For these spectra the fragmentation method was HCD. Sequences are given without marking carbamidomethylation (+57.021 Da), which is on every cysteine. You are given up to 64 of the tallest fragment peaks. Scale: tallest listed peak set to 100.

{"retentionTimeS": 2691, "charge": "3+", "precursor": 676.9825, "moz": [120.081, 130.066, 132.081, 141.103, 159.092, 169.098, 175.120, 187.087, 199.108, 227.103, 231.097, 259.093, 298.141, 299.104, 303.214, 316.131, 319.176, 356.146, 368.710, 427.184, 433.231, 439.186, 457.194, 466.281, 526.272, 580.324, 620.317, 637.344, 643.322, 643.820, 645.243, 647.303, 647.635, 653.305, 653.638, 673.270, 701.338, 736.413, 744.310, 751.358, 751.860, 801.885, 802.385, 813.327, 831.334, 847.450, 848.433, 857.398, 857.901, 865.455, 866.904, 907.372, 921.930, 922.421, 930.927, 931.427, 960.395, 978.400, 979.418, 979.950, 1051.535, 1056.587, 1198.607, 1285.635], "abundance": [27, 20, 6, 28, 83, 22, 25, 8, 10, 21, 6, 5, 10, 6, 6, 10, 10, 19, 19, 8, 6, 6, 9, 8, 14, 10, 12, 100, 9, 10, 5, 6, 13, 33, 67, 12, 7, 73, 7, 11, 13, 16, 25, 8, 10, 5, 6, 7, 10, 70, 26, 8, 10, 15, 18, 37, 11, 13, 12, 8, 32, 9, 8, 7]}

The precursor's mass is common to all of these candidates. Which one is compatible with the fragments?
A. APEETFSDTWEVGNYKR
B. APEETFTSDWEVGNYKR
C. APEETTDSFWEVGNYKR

APEETTDSFWEVGNYKR, option C.

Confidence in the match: 0.99
Peak labels: 120.081 -> F immonium, 141.103 -> a_2, 159.092 -> W immonium, 169.098 -> b_2, 175.120 -> y_1, 199.108 -> PE-28 internal, 227.103 -> PE internal, 231.097 -> ET internal, 259.093 -> EE internal, 298.141 -> b_3, 303.214 -> y_2, 316.131 -> WE internal, 319.176 -> y_5^2, 356.146 -> PEE internal, 368.710 -> y_6^2, 427.184 -> b_4, 433.231 -> y_7^2, 457.194 -> PEET internal, 466.281 -> y_3, 526.272 -> y_8^2, 580.324 -> y_4, 620.317 -> y_5-17, 637.344 -> y_5, 643.322 -> y_10^2, 643.820 -> y_10^2 M+1, 653.305 -> y_16^3, 653.638 -> y_16^3 M+1, 673.270 -> PEETTD internal, 736.413 -> y_6, 744.310 -> b_7, 751.358 -> y_12^2, 751.860 -> y_12^2 M+1, 801.885 -> y_13^2, 802.385 -> y_13^2 M+1, 813.327 -> b_8-18, 831.334 -> b_8, 847.450 -> y_7-18, 848.433 -> y_7-17, 857.398 -> y_14-18^2, 857.901 -> y_14-18^2 M+1, 865.455 -> y_7, 921.930 -> y_15-18^2, 922.421 -> y_15-17^2, 930.927 -> y_15^2, 931.427 -> y_15^2 M+1, 960.395 -> b_9-18, 978.400 -> b_9, 1051.535 -> y_8, 1198.607 -> y_9, 1285.635 -> y_10